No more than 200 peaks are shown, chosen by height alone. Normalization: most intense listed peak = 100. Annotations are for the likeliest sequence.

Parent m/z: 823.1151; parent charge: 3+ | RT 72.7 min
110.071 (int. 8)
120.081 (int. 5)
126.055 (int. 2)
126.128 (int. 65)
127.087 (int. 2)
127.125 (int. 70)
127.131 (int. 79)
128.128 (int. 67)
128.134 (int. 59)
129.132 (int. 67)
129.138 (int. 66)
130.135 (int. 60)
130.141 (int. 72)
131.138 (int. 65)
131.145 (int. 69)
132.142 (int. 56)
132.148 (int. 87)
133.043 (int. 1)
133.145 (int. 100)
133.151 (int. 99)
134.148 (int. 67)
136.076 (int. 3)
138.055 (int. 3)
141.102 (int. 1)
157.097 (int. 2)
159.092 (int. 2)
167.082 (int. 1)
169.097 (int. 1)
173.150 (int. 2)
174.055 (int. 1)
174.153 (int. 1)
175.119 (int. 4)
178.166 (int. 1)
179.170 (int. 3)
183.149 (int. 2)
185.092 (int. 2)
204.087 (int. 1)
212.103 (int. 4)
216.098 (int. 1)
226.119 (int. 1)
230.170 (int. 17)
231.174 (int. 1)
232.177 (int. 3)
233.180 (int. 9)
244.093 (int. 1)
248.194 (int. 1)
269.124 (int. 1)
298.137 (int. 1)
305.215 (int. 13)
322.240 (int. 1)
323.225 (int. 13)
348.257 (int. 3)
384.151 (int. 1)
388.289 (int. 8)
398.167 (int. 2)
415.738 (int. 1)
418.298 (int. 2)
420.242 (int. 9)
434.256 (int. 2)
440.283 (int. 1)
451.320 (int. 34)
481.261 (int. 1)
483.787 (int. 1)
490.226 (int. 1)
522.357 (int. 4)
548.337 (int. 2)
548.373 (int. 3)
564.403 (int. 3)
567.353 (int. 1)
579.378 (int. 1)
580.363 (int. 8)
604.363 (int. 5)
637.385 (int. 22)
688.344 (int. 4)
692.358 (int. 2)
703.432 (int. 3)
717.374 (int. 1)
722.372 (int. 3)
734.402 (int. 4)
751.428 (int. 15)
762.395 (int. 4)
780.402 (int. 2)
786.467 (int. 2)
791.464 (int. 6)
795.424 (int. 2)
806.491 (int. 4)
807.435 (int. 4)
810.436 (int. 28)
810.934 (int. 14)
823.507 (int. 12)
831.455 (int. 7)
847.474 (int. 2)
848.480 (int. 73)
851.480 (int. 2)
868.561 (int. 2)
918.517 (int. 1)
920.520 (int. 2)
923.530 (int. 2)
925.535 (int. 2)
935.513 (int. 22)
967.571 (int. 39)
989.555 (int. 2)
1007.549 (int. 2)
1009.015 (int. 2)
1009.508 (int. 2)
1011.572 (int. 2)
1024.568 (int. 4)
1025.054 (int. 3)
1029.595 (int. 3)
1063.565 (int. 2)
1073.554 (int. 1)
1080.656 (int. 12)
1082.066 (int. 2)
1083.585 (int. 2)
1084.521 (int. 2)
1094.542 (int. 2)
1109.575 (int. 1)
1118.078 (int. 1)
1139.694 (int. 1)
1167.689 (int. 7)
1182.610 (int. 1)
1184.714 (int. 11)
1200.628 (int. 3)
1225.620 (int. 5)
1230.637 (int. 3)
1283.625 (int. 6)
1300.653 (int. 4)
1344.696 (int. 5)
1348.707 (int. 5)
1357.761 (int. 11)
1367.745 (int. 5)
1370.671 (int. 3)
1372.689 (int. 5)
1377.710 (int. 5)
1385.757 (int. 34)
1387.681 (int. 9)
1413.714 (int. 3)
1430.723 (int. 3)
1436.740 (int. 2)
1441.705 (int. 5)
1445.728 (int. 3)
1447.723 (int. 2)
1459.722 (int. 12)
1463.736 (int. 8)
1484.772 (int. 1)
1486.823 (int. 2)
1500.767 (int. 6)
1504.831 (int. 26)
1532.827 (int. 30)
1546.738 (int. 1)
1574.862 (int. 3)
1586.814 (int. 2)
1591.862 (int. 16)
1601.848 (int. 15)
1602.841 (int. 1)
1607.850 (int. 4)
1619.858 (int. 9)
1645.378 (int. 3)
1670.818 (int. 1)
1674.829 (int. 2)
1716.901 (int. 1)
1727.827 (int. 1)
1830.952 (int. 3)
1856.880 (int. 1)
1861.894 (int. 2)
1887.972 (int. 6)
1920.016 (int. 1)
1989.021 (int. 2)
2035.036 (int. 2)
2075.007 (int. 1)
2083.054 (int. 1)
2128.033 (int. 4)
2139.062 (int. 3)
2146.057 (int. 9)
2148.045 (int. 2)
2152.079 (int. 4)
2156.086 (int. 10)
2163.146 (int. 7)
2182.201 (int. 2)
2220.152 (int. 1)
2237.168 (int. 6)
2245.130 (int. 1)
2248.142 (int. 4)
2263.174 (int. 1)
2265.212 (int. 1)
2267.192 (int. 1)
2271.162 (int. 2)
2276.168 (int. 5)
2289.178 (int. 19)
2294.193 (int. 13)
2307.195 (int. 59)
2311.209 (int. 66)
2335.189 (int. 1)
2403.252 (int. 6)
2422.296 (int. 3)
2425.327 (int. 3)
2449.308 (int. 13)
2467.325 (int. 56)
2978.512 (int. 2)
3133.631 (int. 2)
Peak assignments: 451.320 y1 +K[+304.2071], 580.363 y2 +E, 637.385 y3 +G, 751.428 y4 +N, 848.480 y5 +P, 935.513 y6 +S, 1300.653 y8 +W[+31.9898]F, 1387.681 y9 +S, 1500.767 y10 +I, 420.242 b1 +[+304.2071]-D, 967.571 b3 +K[+304.2071]D, 1080.656 b4 +I, 1167.689 b5 +S, 1385.757 b6 +W[+31.9898], 1532.827 b7 +F, 1619.858 b8 +S, 810.436 b8++, 1716.901 b9 +P, 1830.952 b10 +N, 1887.972 b11 +G, 1009.015 b12++ +E, 734.402 y4-NH3, 831.455 y5-NH3, 415.738 y5-H2O++, 1283.625 y8-NH3, 1367.745 b6-H2O, 1601.848 b8-H2O, 1139.694 a5, 1357.761 a6, 1504.831 a7, 1591.862 a8, 2467.325 parent, 157.097 int. SP-CO, 167.082 int. SP-H2O, 185.092 int. SP, 212.103 int. PN, 269.124 int. PNG, 398.167 int. PNGE, 548.337 int. K[+304.2071]D, 120.081 immonium F, 159.092 immonium W, 305.215 cleaved tag, 126.128 reporter ion, 127.125 reporter ion, 127.131 reporter ion, 128.128 reporter ion, 128.134 reporter ion, 129.132 reporter ion, 129.138 reporter ion, 130.135 reporter ion, 130.141 reporter ion, 131.138 reporter ion, 131.145 reporter ion, 132.142 reporter ion, 132.148 reporter ion, 133.145 reporter ion, 133.151 reporter ion, 134.148 reporter ion, 810.934 b8++ M+1, 1009.508 b12++ M+1, 1602.841 b8-H2O M+1
Shortlist:
1) [+304.2071]-DK[+304.2071]DISW[+31.9898]FSPNGEK[+304.2071] - 0.90
Chemical formula: C92[13C]21H174N20[15N]6O34
Error: +0.9 ppm
Explained intensity: 75%
Bonds covered: 11 of 12
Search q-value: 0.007
Protein: Neural cell adhesion molecule 1 (Ncam1, P13596)
Protein's organism: Rattus norvegicus
Measured neutral mass: 2466.323 Da
Order not shown by the fragments: K2-D3

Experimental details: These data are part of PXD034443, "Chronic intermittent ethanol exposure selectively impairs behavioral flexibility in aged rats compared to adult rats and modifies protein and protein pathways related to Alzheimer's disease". The sample was taken from Rattus norvegicus. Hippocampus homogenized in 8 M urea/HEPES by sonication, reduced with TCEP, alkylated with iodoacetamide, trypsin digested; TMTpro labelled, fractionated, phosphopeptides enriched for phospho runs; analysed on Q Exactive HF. Sample conditions: material: hippocampus; time: young adult (8 weeks old at start); tmt mix: ethanol gavage and water gavage rats; fraction: 5. Protein cleavage by trypsin. The spectra were recorded on Q Exactive HF.